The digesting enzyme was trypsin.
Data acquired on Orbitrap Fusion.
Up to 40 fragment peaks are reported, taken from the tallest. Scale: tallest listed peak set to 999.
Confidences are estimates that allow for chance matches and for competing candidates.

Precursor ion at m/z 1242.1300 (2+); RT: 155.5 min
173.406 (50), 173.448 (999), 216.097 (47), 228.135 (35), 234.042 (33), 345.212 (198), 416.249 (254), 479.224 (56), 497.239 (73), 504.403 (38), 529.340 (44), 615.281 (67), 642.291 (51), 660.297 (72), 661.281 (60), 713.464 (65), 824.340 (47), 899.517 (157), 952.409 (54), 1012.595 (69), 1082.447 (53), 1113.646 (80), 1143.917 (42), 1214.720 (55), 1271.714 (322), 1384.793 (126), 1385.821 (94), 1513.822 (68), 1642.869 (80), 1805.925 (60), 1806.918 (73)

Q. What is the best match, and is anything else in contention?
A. EGLNTYYEELGTTLGEALIAPTK (secure)

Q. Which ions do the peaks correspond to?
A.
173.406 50 ?
173.448 999 ?
216.097 47 NT internal
228.135 35 LN internal
234.042 33 ?
345.212 198 y3
416.249 254 y4
479.224 56 ?
497.239 73 b5-H2O
504.403 38 ?
529.340 44 y5
615.281 67 ?
642.291 51 ?
660.297 72 b6-H2O
661.281 60 b6-NH3
713.464 65 y7
824.340 47 b7-NH3
899.517 157 y9
952.409 54 b8-H2O
1012.595 69 y10
1082.447 53 b9-NH3
1113.646 80 y11
1143.917 42 ?
1214.720 55 ?
1271.714 322 y13
1384.793 126 y14
1385.821 94 ?
1513.822 68 y15
1642.869 80 y16
1805.925 60 y17
1806.918 73 y17 13C

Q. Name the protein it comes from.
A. Phosphoribosylformylglycinamidine cyclo-ligase (purM, C0D493, [Clostridium] asparagiforme), residues 205 to 227.

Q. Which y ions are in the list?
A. y3, y4, y5, y7, y9, y10, y11, y13, y14, y15, y16 and y17.

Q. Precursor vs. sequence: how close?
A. Theoretical m/z 1242.1312; mass error -1.0 ppm.